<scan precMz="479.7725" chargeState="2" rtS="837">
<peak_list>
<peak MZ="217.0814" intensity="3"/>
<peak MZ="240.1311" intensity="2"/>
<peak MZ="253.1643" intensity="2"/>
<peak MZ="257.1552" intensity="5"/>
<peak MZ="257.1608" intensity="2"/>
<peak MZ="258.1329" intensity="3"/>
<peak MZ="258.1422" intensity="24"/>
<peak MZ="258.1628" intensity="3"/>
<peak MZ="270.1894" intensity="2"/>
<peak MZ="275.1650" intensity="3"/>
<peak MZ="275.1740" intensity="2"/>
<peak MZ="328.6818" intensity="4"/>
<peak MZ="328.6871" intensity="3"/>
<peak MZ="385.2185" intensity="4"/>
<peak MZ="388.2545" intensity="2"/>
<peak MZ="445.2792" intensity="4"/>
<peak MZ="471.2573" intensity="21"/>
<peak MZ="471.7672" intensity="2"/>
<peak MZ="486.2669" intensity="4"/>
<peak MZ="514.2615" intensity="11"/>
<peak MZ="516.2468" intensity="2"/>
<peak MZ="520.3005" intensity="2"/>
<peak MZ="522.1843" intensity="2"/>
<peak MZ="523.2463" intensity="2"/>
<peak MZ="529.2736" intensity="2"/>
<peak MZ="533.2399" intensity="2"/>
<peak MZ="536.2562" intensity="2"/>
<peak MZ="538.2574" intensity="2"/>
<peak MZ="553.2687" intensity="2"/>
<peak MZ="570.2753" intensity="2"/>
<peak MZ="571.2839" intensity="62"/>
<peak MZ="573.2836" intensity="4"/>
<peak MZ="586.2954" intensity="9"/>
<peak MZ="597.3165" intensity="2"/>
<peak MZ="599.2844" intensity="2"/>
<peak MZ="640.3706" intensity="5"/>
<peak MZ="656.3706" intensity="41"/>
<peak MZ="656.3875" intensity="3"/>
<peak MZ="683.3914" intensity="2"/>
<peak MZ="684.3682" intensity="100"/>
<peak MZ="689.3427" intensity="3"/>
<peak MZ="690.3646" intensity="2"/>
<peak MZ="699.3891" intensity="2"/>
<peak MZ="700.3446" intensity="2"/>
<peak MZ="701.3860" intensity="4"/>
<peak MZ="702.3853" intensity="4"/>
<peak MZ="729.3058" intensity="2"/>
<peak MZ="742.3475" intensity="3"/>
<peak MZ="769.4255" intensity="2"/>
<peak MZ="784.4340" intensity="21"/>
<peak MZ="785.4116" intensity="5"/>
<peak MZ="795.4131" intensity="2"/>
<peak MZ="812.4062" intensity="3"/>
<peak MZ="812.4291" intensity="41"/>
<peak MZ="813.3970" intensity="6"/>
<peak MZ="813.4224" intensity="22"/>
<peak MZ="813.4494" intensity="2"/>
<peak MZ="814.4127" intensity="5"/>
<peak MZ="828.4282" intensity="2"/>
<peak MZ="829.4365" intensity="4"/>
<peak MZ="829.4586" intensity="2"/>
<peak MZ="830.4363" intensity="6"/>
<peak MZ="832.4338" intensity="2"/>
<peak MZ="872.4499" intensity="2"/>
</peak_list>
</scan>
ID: LRDEGIQK
Confidence: 99%
Molecular formula: C40H71N13O14
Precursor error: +6.4 ppm
Intensity explained: 70%
Backbone bonds with an ion: 6 of 7
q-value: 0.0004
Source protein: Vitamin B12 import ATP-binding protein BtuD (NEF87_001423, A0ABY6HP87)
Precursor neutral mass: 957.530 Da
Residues the ladder does not order: L1-R2
Matched peaks:
ion	m/z
b2-NH3	253.1643
y2-H2O	257.1608
y2-NH3	258.1422
b2	270.1894
y2	275.1740
b3	385.2185
y3	388.2545
y4	445.2792
p-NH3^2+	471.2573
a4	486.2669
b4	514.2615
b5-H2O	553.2687
b5	571.2839
a6	656.3706
b6	684.3682
y6	689.3427
a7	784.4340
b7-NH3	795.4131
b7	812.4291
y7-NH3	828.4282

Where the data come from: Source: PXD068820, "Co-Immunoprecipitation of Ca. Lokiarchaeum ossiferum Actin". Sample organism: Candidatus Lokiarchaeum ossiferum. Sample details: material: formaldehyde-crosslinked cell lysate; treatment: IgG beads (control); extract: immunoprecipitation, on-bead digest. The proteins were cleaved with trypsin. Analysis was carried out on timsTOF HT.